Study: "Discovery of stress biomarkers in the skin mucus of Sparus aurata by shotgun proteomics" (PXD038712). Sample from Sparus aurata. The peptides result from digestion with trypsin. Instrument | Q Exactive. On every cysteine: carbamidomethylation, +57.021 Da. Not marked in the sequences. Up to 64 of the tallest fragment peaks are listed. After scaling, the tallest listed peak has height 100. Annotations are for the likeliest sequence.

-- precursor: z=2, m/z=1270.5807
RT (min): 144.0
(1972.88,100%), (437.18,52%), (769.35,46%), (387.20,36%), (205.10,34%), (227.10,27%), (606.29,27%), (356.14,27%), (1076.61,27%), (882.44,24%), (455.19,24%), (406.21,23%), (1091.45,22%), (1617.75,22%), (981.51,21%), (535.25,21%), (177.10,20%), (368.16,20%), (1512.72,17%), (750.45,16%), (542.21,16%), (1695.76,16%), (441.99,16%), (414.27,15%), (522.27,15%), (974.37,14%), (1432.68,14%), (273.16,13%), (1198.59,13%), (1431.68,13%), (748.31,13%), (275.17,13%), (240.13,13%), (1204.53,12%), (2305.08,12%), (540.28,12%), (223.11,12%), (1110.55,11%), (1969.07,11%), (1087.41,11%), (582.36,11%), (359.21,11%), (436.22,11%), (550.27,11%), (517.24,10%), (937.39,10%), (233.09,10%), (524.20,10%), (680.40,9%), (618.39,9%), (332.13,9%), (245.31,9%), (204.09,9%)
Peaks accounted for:
275.17 y2
406.21 y3
535.25 y4
606.29 y5
769.35 y6
882.44 y7
981.51 y8
1110.55 y9
1431.68 y12
1617.75 y14
1972.88 y17
205.10 b2
368.16 b3
455.19 b4
517.24 y4-H2O
437.18 b4-H2O
550.27 b5-H2O
177.10 a2
227.10 internal-PE
332.13 internal-AEM
356.14 internal-PEE
542.21 internal-PEEGE
1432.68 y12 iso1
Putative peptide: GFYSLPEEGESFSEVIYAEMQK [99%]
Mods: none
Chemical formula: C115H166N24O39S
Calculated mass: 2539.1465 Da
Mass error: +0.1 ppm
Matched intensity: 58%
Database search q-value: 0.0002
Protein match: Heterogeneous nuclear ribonucleoprotein U (HNRNPU, A0A671WKQ2)
Location: 565-586
Observed mass: 2539.147 Da
Order not fixed by the main ion series: G1-F2, P6-E8, G9-E10, S11-S13, Q21-K22